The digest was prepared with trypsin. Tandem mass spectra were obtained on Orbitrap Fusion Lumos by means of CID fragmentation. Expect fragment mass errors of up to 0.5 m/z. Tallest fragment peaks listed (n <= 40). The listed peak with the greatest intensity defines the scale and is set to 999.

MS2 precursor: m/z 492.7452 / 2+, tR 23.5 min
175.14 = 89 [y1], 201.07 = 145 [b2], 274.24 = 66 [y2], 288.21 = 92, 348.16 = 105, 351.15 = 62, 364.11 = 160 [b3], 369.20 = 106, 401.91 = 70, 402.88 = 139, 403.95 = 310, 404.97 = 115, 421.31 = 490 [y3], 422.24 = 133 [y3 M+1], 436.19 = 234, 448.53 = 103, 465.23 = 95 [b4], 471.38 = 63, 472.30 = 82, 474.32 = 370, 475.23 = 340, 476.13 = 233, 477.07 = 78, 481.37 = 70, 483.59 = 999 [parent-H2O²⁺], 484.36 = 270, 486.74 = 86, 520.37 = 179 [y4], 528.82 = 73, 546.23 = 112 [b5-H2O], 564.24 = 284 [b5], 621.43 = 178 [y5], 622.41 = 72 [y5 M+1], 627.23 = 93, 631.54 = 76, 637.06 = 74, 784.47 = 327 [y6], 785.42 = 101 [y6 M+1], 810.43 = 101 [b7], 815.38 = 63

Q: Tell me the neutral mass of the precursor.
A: It comes to 983.476 Da, via (m/z − 1.00728) × 2.

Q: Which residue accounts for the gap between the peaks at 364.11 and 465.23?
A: Subtraction gives 101.12, which matches the residue mass of threonine (T) (101.05).

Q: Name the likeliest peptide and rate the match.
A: AEM(diox)TVFVR
Confidence: strong, 90%

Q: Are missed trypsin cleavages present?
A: Count: 0.

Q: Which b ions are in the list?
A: b2, b3, b4, b5 and b7.

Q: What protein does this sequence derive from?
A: Heme-binding protein 2 (HEBP2, Q9Y5Z4, Homo sapiens), residues 133 to 140.